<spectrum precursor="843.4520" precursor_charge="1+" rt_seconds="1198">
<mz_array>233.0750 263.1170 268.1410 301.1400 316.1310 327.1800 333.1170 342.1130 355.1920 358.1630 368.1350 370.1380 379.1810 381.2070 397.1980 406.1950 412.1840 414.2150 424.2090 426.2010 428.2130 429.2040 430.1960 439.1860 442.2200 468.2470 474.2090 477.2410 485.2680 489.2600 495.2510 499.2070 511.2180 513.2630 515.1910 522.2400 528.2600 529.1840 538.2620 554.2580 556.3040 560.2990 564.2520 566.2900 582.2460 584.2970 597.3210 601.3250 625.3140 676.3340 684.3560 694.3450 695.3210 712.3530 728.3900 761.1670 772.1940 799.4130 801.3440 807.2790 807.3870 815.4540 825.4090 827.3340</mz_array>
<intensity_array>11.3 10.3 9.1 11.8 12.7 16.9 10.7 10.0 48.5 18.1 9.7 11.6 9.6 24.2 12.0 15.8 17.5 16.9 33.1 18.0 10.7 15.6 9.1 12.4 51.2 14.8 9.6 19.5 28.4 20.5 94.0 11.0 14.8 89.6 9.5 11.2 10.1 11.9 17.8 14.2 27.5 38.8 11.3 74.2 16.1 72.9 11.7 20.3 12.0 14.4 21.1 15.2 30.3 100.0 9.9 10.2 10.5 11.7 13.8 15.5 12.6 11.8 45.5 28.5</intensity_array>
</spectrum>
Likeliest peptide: SPVASAAQL
Probability: 0.98
PTMs: none
Calculated mass: 842.4498 Da
Error: -6.0 ppm
Intensity explained: 53%
Cleavages seen: 6 of 8
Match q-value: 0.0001
Neutral mass: 842.445 Da
Residues the ladder does not order: S1-V3
Fragment annotation: 489.2600 = y(5); 560.2990 = y(6); 355.1920 = b(4); 442.2200 = b(5); 513.2630 = b(6); 584.2970 = b(7); 712.3530 = b(8); 424.2090 = b(5)-H2O; 495.2510 = b(6)-H2O; 566.2900 = b(7)-H2O; 694.3450 = b(8)-H2O; 695.3210 = b(8)-NH3; 485.2680 = a(6); 556.3040 = a(7); 684.3560 = a(8); 358.1630 = int SAAQ

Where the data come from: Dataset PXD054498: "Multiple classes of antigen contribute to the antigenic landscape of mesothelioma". Taxon: Homo sapiens. Conditions of this sample: material: pleural effusion cells; clinical group: epithelioid malignant pleural mesothelioma; extract: HLA class I peptides (W6/32 immunoprecipitation). Data were acquired on peptides that had not been treated with a protease. The experiment used Bruker Daltonics timsTOF series as its mass spectrometer.